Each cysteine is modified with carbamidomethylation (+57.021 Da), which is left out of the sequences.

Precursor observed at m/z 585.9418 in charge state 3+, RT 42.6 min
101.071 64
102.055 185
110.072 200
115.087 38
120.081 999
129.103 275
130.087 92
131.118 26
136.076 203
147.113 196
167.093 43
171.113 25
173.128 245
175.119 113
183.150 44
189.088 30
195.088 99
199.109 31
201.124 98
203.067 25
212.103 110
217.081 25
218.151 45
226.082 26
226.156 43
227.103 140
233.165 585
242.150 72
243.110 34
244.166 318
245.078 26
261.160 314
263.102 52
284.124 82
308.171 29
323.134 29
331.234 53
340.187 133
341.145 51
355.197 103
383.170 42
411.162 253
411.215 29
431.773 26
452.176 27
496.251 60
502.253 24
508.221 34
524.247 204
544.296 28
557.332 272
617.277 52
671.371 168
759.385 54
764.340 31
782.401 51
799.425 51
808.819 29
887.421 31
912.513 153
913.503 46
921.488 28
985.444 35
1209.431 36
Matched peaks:
y(1) +K: 147.11
y(2) +P: 244.17
y(4) +EE: 502.25
y(5) +D: 617.28
y(6) +F: 764.34
b(2) +SE: 217.08
b(4) +GH: 411.16
b(5) +I: 524.25
y(1)-H2O: 129.10
y(1)-NH3: 130.09
y(2)-H2O: 226.16
y(3)-H2O: 355.20
a(2): 189.09
a(4): 383.17
a(5): 496.25
GHI internal: 308.17
PLE internal: 340.19
immonium E: 102.06
immonium H: 110.07
immonium F: 120.08
Best match: SEGHIPLEEFDEEPK, almost certain
Formula: C77H114N18O29; Monoisotopic mass: 1754.7999 Da; Precursor mass error: +2.1 ppm; Intensity explained: 47%; Bond coverage: 8 of 14; Source protein: Cytidylate kinase (cmk, S6A0W4); Protein positions: 284-298; Measured neutral mass: 1754.804 Da; Order taken from the database: S1-E2, G3-H4, P6-E9
Likely also present: IFLQNPEIAK (2+, m/z 586.84): y(2) 218.15, b(2) 261.16, y(3) 331.23, y(5) 557.33, y(6) 671.37, y(7) 799.43, y(8) 912.51

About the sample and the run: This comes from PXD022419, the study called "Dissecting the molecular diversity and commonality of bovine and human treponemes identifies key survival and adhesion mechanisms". Experimental condition: organism: Treponema pedis; material: cell pellet. The digestion used trypsin. The instrument was Q Exactive.